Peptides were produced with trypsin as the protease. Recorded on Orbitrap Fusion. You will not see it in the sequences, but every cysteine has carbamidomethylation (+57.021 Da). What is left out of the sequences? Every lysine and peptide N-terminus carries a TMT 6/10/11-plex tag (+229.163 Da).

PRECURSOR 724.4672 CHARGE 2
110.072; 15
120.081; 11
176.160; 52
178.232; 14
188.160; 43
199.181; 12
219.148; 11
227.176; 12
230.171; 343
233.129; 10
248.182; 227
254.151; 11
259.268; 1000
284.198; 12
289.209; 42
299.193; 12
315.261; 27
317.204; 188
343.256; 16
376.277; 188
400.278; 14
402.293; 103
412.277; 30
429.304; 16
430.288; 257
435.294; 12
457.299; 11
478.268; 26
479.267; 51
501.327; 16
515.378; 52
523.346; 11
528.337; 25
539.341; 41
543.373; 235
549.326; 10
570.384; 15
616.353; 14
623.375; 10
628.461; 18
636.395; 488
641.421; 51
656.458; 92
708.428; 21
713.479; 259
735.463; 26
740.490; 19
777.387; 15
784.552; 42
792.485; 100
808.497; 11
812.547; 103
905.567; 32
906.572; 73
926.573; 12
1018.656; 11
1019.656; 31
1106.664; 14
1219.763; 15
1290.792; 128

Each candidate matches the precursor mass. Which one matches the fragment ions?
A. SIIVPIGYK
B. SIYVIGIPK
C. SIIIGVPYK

C
Match counts for b and y ions: 7 for A, 4 for B and 13 for C.

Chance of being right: 99%
Fragment annotation: 199.181 is II-28 internal; 227.176 is II internal; 230.171 is tag ion; 254.151 is GVP internal; 284.198 is IIG internal; 289.209 is a1; 317.204 is b1; 376.277 is y1; 402.293 is a2; 412.277 is b2-18; 430.288 is b2; 515.378 is a3; 539.341 is y2; 543.373 is b3; 628.461 is a4; 636.395 is y3; 656.458 is b4; 713.479 is b5; 735.463 is y4; 784.552 is a6; 792.485 is y5; 812.547 is b6; 905.567 is y6; 1018.656 is y7